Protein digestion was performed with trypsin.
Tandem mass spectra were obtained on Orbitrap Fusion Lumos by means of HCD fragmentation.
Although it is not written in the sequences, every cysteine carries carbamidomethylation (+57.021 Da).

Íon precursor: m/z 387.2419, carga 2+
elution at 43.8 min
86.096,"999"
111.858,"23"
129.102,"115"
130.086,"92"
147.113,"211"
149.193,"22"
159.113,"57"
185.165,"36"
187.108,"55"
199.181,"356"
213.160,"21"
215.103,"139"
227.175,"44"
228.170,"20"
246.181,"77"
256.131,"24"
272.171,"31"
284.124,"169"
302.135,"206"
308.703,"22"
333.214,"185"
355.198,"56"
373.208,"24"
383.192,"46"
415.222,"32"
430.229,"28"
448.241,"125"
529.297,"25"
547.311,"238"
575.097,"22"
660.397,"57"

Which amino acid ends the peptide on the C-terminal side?
Lysine, written K.

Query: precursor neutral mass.
The neutral mass is 772.469 Da, from (m/z − 1.00728) × 2.

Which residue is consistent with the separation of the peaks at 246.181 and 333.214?
Gap of 87.033 observed, consistent with residue mass 87.032 for serine (S).

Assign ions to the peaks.
147.113 (y1), 246.181 (y2), 333.214 (y3), 448.241 (y4), 547.311 (y5), 660.397 (y6), 227.175 (b2), 129.102 (y1-H2O), 130.086 (y1-NH3), 228.170 (y2-H2O), 430.229 (y4-H2O), 529.297 (y5-H2O), 199.181 (a2), 159.113 (SV-CO internal), 185.165 (IV-CO internal), 187.108 (SV internal), 213.160 (IV internal), 215.103 (VD internal), 284.124 (VDS-H2O internal), 302.135 (VDS internal), 415.222 (IVDS internal), 86.096 (immonium L/I)

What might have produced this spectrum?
{"LIVDSVK": "99%"}

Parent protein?
Double-strand-break repair protein rad21 homolog (RAD21, O60216), residues 324 to 330.

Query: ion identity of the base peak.
m/z 86.096, ion immonium L/I, the immonium ion of leucine or isoleucine.

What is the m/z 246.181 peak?
The ion y2 accounts for m/z 246.181: the last 2 residues (VK), charge 1+.